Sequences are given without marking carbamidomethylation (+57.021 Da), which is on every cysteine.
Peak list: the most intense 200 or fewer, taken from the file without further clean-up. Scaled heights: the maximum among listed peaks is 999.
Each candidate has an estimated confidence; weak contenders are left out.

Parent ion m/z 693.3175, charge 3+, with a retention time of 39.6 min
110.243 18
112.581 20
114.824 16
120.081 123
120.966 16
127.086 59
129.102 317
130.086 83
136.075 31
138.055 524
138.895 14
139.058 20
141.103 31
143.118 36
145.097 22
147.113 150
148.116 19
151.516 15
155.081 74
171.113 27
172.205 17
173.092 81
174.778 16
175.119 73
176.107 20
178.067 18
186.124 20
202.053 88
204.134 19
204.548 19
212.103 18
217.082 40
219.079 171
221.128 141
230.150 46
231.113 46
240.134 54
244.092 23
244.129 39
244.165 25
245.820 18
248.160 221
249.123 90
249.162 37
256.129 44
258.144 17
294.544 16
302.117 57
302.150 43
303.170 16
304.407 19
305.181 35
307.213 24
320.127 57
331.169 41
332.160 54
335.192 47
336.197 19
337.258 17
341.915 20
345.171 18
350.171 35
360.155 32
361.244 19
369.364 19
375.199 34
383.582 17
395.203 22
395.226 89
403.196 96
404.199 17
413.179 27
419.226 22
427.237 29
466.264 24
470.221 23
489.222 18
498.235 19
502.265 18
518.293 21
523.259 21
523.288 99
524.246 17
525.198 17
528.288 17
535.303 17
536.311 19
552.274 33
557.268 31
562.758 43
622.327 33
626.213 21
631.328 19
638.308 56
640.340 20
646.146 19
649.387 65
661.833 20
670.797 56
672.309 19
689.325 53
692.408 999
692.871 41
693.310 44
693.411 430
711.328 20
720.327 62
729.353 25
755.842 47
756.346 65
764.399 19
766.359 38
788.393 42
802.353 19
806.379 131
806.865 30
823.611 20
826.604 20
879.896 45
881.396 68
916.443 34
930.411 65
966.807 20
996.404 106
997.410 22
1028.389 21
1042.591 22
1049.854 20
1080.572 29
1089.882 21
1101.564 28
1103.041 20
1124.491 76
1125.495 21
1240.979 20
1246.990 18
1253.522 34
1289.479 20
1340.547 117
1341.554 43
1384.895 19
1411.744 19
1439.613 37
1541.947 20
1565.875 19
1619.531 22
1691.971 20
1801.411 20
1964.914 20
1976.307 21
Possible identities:
- AM[Oxidation]TFTAVSEKDDQDGAFTK, very high, 99%
Mods: oxidation on M2
Monoisotopic mass: 2076.9310 Da
Share of listed intensity explained: 35%
Cleavages seen: 16 of 18
Measured neutral mass: 2076.931 Da
Residues whose order the peaks leave open: A1-M2, S8-E9
Marked peaks: Imm-F at 120.081, y1-H2O at 129.102, y1-NH3 at 130.086, y1 at 147.113, y1 isotope at 148.116, b2-CH4SO at 155.081, b2 at 219.079, y2-H2O at 230.150, internal AVS-H2O at 240.134, internal DGA at 244.092, y2 at 248.160, y2 isotope at 249.162, b3-CH4SO at 256.129, internal AVS at 258.144, b3-H2O at 302.117, b3 at 320.127, internal TFT-H2O at 332.160, internal TFT at 350.171, y3 at 395.226, b4-CH4SO at 403.196, b4-CH4SO isotope at 404.199, internal FTAV at 419.226, y4 at 466.264, y5 at 523.288, y10^2+ at 562.758, y6 at 638.308, y12^2+ at 670.797, precursor^3+ at 693.310, y13-H2O^2+ at 711.328, y13^2+ at 720.327, y14^2+ at 755.842, y14^2+ isotope at 756.346, y7 at 766.359, y15^2+ at 806.379, y16^2+ at 879.896, y8 at 881.396, y9 at 996.404, y9 isotope at 997.410

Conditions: The sample is from Homo sapiens. The data were collected using HCD fragmentation.